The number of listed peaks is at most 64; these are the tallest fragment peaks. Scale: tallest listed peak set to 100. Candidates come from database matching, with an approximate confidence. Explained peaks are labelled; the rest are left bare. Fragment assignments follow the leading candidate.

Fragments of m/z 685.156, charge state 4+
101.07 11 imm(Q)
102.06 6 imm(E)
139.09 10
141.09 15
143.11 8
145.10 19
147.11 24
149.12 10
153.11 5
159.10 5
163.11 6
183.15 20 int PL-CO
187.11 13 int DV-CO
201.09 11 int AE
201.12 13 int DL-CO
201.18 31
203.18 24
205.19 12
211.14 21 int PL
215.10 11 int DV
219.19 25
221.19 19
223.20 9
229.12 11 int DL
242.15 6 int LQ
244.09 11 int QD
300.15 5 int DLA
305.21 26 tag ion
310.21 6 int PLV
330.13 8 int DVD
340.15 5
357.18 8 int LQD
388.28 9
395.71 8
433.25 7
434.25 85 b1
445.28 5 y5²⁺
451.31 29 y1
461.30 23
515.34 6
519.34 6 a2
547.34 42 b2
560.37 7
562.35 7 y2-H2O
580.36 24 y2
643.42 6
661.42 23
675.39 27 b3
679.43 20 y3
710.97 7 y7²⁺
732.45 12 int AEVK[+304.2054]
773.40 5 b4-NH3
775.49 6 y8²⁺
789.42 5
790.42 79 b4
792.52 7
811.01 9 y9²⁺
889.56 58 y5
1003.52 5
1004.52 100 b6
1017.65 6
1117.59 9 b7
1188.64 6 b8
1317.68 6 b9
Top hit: [+304.2054]-ELQDVDLAEVK[+304.2054]PLVEK[+304.2054]
Estimated probability: 99%
Not ruled out: none found
Mods: an iTRAQ 8-plex tag on the N-terminus, an iTRAQ 8-plex tag on K11 and an iTRAQ 8-plex tag on K16; Molecular formula: C102[13C]21H209N28[15N]3O37; Share of listed intensity explained: 68%; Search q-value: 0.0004; Observed mass: 2736.595 Da; Residues the ladder does not order: V5-D6, V10-K11, P12-L13

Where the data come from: The sample material stems from Capra hircus. Recorded for this sample: strain: Anhui white goat; material: ovary; itraq mix: prepubertal and pubertal ovaries. The digest was prepared with trypsin. The spectra were recorded on Q Exactive HF.